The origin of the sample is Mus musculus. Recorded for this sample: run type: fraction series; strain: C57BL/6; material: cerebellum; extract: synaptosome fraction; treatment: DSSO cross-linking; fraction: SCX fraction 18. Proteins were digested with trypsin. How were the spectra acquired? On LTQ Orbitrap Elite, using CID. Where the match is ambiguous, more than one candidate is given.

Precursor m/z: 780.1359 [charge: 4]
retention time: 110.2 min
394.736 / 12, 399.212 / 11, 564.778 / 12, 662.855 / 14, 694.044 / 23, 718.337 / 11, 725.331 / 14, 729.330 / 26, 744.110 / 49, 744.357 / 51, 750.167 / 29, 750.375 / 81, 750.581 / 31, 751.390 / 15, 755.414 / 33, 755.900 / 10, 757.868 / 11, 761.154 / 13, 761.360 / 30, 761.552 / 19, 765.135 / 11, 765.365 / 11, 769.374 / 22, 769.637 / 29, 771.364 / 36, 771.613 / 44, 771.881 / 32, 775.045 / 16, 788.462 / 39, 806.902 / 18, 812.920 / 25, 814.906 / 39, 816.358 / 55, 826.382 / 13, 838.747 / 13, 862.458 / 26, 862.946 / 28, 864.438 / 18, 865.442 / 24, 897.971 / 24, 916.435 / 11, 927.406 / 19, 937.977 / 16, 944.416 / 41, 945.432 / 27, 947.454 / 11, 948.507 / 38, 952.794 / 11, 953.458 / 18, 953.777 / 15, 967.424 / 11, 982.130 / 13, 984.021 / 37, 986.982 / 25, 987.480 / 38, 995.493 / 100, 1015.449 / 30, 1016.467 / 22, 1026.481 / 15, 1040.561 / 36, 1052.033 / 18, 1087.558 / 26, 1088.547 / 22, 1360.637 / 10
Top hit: unidentified